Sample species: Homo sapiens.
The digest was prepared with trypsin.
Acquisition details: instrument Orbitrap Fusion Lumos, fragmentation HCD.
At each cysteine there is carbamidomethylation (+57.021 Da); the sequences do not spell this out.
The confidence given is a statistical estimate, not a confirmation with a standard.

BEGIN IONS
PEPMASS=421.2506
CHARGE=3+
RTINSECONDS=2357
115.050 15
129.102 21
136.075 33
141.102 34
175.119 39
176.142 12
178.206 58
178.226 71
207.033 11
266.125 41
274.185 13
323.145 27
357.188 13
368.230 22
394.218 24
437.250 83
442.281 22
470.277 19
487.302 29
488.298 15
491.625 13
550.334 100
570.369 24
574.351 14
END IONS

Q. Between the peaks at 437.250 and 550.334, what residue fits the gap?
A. Gap 113.084: leucine or isoleucine (L/I), residue mass 113.084.

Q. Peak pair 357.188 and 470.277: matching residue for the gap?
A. The spacing comes out at 113.089. That corresponds to leucine or isoleucine (L/I), residue mass 113.084.

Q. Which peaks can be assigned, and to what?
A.
136.075	imm. Y
175.119	y1
274.185	y2
357.188	b3
437.250	y3
470.277	b4
550.334	y4

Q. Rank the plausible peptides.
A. KNNIK(+114.04)LYVR (confidence 95%)

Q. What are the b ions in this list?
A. b3 and b4.

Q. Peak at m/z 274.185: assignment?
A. That's y2 at m/z 274.185, in other words the last 2 residues (VR), charge 1+.

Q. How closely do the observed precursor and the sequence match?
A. Calculated m/z 421.2507 implies an error of -0.2 ppm.

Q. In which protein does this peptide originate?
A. Heat shock protein HSP 90-alpha (HSP90AA1, P07900), residues 358 to 366; the same sequence is also encoded elsewhere (other genes: 2).